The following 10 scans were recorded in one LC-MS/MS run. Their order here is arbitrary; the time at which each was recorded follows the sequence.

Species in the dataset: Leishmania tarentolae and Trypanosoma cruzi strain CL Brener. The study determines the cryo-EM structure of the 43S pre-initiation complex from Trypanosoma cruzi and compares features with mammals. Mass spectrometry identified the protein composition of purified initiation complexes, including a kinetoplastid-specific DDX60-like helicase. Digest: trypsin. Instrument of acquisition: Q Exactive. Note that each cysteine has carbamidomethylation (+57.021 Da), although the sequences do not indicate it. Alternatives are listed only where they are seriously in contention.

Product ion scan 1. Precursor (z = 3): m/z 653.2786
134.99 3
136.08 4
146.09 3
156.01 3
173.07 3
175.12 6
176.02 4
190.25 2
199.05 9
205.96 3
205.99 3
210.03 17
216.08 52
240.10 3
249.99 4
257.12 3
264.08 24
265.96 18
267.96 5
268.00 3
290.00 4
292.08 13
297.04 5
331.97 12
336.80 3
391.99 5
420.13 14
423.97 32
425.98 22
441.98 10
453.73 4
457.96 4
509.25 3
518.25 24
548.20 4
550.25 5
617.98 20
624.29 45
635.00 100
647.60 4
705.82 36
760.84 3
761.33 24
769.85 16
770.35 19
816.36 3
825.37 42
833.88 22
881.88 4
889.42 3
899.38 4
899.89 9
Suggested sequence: CMQQYPDESEEVMRR [very strong]
Fragment ions: imm. Y 136.08, y1 175.12, internal QQ 257.12, a2 264.08, b2 292.08, b3 420.13, y7^2 453.73, y8^2 518.25, b4 548.20, y10^2 624.29, p-NH3^3 647.60, y11^2 705.82, y12-H2O^2 760.84, y12-NH3^2 761.33, y12^2 769.85, y12^2 iso1 770.35, y13-NH3^2 825.37, y13^2 833.88, y7-NH3 889.42
Eluted at 72.5 min

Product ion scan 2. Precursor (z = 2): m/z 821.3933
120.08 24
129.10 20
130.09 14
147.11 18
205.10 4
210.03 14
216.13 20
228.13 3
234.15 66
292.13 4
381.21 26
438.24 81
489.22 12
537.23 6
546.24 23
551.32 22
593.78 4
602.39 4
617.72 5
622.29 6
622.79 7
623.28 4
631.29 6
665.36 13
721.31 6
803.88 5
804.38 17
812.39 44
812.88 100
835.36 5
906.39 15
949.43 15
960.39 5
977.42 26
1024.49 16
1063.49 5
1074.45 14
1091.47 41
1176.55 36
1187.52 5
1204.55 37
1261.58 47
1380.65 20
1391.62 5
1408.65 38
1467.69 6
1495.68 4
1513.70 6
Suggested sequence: QCFRENAANIGFSK [very strong]
Fragment ions: imm. F 120.08, y1-H2O 129.10, y1-NH3 130.09, y1 147.11, internal GF 205.10, y2-H2O 216.13, internal NI 228.13, y2 234.15, internal GFS 292.13, y3 381.21, y4 438.24, b8^2 489.22, b9-H2O^2 537.23, b9^2 546.24, y5 551.32, b10-H2O^2 593.78, b11-H2O^2 622.29, b11-H2O^2 iso1 622.79, b11^2 631.29, y6 665.36, b5 721.31, p-H2O^2 812.39, p-NH3^2 812.88, b6 835.36, b7 906.39, a8 949.43, b8 977.42, b9-NH3 1074.45, b9 1091.47, a10 1176.55, b10-NH3 1187.52, b10 1204.55, b11 1261.58, a12 1380.65, b12-NH3 1391.62, b12 1408.65, a13 1467.69, b13 1495.68
Eluted at 72.9 min

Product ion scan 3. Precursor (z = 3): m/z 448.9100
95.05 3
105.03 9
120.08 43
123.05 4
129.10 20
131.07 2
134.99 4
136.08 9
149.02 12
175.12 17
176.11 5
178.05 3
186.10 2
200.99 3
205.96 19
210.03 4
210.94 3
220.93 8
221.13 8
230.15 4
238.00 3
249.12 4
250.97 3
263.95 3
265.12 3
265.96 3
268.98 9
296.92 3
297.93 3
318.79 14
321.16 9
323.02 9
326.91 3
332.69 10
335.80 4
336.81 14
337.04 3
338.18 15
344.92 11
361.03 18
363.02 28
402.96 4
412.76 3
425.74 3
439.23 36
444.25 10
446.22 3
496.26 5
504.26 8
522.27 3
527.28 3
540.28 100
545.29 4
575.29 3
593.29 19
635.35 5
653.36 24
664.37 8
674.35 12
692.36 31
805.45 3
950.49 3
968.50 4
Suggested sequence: FTKTDVLTTYR [very strong]
Fragment ions: imm. F 120.08, imm. Y 136.08, y1 175.12, a2 221.13, internal TK 230.15, b2 249.12, internal TY 265.12, y2-NH3 321.16, y2 338.18, y3 439.23, internal KTDV 444.25, internal TKTD 446.22, y4-H2O 522.27, y4 540.28, b5-H2O 575.29, b5 593.29, y5-H2O 635.35, y5 653.36, a6 664.37, b6-H2O 674.35, b6 692.36, b7 805.45, y8-H2O 950.49, y8 968.50
Eluted at 71.8 min

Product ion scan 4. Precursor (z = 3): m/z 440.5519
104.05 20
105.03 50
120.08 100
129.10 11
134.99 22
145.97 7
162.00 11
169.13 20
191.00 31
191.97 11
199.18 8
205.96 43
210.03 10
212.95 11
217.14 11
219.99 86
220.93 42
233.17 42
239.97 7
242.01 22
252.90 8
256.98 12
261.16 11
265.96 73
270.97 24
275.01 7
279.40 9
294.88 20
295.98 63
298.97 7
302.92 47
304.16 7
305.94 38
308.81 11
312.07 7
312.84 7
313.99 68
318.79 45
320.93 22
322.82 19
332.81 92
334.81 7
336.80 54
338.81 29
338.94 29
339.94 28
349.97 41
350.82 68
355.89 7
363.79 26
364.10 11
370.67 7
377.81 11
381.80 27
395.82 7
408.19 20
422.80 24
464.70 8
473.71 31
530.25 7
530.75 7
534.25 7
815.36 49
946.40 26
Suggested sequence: FLIMGSHTEER [very strong]
Fragment ions: imm. M 104.05, imm. F 120.08, a2 233.17, b2 261.16, y2 304.16, y6-H2O^2 370.67, y7^2 408.19, y8-H2O^2 464.70, y8^2 473.71, y9^2 530.25, y9^2 iso1 530.75, y4 534.25, y7 815.36, y8 946.40
Eluted at 71.3 min

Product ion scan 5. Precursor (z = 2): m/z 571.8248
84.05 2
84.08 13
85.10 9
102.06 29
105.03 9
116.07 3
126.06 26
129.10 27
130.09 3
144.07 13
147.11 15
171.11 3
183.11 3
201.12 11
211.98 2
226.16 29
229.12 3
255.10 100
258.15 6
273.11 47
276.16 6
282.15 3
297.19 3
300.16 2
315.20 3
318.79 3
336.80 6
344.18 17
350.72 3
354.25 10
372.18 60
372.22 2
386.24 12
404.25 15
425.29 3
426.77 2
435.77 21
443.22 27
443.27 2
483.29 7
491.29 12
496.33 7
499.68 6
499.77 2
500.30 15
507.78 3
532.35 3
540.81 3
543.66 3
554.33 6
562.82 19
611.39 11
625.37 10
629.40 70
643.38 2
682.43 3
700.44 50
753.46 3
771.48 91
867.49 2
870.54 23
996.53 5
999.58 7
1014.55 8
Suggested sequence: (ac)-TEVAAPKKEK [very strong]
Fragment ions: imm. E-H2O 84.05, imm. K-NH3 84.08, imm. E 102.06, a1 116.07, y1-H2O 129.10, y1-NH3 130.09, b1 144.07, y1 147.11, internal VA 171.11, internal EV-CO 201.12, internal PK 226.16, internal EV 229.12, b2-H2O 255.10, y2-H2O 258.15, b2 273.11, y2 276.16, internal EVA-H2O 282.15, internal APK 297.19, internal EVA 300.16, y5^2 315.20, a3 344.18, y6^2 350.72, internal PKK 354.25, b3 372.18, y7^2 386.24, y3 404.25, internal APKK 425.29, y8-H2O^2 426.77, y8^2 435.77, b4 443.22, internal PKKE 483.29, y9-H2O^2 491.29, y9^2 500.30, y4 532.35, p-H2O^2 562.82, y5-H2O 611.39, y5 629.40, y6-H2O 682.43, y6 700.44, y7-H2O 753.46, y7 771.48, b8 867.49, y8 870.54, b9 996.53, y9 999.58
Eluted at 22.1 min

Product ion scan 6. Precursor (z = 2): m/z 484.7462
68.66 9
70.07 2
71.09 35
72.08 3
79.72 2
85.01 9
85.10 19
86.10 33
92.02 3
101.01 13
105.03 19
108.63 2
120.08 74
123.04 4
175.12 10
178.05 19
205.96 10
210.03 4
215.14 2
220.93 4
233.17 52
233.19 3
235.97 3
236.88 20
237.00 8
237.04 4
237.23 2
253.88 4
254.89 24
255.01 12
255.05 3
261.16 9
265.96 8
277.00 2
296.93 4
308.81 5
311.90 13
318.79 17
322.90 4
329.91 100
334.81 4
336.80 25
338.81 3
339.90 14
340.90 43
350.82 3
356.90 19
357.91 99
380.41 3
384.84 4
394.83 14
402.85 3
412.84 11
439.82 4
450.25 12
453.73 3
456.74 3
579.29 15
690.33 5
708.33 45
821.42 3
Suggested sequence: FLEEFQR [very strong]
Fragment ions: imm. L/I 86.10, imm. F 120.08, y1 175.12, a2 233.17, b2 261.16, y3 450.25, y4 579.29, y5-H2O 690.33, y5 708.33, y6 821.42
Eluted at 85.3 min

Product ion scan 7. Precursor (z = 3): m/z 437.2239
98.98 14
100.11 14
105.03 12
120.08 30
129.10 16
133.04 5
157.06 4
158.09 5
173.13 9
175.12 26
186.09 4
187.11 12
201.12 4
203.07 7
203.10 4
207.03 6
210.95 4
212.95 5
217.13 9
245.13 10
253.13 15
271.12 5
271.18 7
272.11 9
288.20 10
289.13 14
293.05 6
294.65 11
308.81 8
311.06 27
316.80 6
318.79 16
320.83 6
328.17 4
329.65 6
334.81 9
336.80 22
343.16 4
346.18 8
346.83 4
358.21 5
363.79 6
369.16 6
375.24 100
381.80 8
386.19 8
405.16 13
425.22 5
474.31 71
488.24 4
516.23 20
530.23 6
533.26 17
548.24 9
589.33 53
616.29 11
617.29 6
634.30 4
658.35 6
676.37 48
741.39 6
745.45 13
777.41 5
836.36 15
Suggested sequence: KCPFTSDVSIR [very strong]
Fragment ions: imm. F 120.08, imm. C(cam) 133.04, y1-NH3 158.09, internal SI-CO 173.13, y1 175.12, internal VS 187.11, internal SI 201.12, internal SD 203.07, internal PF-CO 217.13, internal PF 245.13, b2-H2O 271.12, y2-NH3 271.18, b2-NH3 272.11, y2 288.20, b2 289.13, internal PFT-H2O 328.17, internal PFT 346.18, y3-NH3 358.21, b3-NH3 369.16, y3 375.24, b3 386.19, internal CPF 405.16, y4 474.31, b4-NH3 516.23, b4 533.26, internal PFTSD 548.24, y5 589.33, b5-H2O 616.29, b5 634.30, y6-H2O 658.35, y6 676.37, y7 777.41, b7 836.36
Eluted at 68.7 min

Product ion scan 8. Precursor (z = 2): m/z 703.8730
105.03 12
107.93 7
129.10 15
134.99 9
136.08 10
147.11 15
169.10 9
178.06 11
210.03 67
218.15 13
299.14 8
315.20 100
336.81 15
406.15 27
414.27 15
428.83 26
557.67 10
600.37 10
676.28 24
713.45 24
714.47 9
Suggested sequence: EFM(ox)GNVLSVVPAK [very strong]
Fragment ions: y1-H2O 129.10, y1 147.11, internal PA 169.10, y2 218.15, y3 315.20, b3-H2O 406.15, y4 414.27, y6 600.37, b6-H2O 676.28, y7 713.45
Eluted at 100.8 min

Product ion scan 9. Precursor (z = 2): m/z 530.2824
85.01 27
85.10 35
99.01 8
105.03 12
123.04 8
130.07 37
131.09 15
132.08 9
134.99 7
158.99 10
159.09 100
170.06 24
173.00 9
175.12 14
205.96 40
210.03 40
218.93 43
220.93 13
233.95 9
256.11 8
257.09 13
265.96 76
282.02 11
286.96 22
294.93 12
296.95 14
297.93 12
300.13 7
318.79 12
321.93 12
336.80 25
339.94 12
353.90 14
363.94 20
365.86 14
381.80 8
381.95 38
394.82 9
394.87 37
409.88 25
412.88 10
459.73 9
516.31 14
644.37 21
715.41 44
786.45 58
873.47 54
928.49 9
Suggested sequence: WSAAQEVIR [very strong]
Fragment ions: imm. W 159.09, y1 175.12, b2-H2O 256.11, y4 516.31, y5 644.37, y6 715.41, y7 786.45, y8 873.47
Eluted at 77.7 min

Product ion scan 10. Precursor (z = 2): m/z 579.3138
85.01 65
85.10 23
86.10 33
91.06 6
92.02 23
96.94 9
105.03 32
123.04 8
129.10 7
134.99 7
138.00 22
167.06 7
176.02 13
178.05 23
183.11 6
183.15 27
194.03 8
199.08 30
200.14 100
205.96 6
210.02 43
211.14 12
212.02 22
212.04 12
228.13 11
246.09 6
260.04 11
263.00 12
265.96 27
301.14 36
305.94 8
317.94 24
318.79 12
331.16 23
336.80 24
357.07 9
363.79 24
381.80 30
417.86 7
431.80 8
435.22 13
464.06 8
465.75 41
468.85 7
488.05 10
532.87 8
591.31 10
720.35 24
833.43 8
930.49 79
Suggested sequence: NIPLEGVSNSK [very strong]
Fragment ions: imm. L/I 86.10, y1-H2O 129.10, a2 200.14, b2 228.13, y3-NH3 331.16, y4 435.22, y9^2 465.75, y6 591.31, y7 720.35, y8 833.43, y9 930.49
Eluted at 64.0 min